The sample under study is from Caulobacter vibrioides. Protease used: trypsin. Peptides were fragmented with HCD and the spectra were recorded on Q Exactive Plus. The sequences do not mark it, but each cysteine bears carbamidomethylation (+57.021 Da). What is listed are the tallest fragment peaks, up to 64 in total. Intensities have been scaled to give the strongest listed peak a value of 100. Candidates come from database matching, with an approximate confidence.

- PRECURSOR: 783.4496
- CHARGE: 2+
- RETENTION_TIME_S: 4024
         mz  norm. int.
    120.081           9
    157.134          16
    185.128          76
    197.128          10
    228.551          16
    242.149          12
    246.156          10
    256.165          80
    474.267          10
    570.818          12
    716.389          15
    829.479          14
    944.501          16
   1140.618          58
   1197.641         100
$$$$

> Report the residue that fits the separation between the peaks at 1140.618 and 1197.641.
The residue matching the gap of 57.023 is glycine (G), residue mass 57.021.

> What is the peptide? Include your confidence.
  ALALGPVDILEVEAR - 99%

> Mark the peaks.
a2: 157.134
b2: 185.128
int(PV): 197.128
int(ALG): 242.149
y2: 246.156
b3: 256.165
y4: 474.267
y10 2+: 570.818
y6: 716.389
y7: 829.479
y8: 944.501
y10: 1140.618
y11: 1197.641

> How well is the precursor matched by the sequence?
Theoretical m/z 783.4485; mass error +1.4 ppm.